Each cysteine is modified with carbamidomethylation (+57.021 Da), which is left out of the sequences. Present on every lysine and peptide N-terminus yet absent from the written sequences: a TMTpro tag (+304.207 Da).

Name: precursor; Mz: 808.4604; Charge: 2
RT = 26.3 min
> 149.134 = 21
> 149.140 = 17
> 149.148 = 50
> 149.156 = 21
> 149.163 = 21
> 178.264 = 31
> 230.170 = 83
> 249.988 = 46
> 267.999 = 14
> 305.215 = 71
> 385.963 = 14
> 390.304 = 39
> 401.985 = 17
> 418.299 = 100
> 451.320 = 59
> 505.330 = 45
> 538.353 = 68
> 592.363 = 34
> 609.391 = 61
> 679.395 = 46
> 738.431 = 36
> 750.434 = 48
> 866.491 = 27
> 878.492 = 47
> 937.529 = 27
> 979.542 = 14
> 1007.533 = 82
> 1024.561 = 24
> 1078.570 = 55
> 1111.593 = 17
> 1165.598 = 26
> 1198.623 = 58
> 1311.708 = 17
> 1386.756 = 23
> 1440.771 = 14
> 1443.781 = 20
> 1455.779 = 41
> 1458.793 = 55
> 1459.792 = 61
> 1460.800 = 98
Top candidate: LSSSAQEASK (confidence 0.99)
Intensity explained: 60%; Cleavages seen: 9 of 9; Protein match: Delta(3,5)-Delta(2,4)-dienoyl-CoA isomerase, mitochondrial (Ech1, O35459); Location: 34-43; Observed mass: 1614.906 Da; Order not fixed by the main ion series: none
Annotated peaks: 418.299 b1, 1007.533 b7, 305.215 intact tag, 538.353 y2, 609.391 y3, 451.320 y1, 1198.623 y9, 1078.570 b8, 750.434 b5, 878.492 b6, 679.395 b4, 505.330 b2, 390.304 a1, 738.431 y4, 592.363 b3, 866.491 y5, 937.529 y6, 1165.598 b9, 1024.561 y7, 1111.593 y8, 979.542 a7

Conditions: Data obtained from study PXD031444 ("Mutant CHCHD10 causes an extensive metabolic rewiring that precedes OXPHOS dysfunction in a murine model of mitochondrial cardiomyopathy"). The specimen is from Mus musculus. Sample details: material: heart. Digestion protease: trypsin. Run on Orbitrap Fusion Lumos, fragmented with HCD.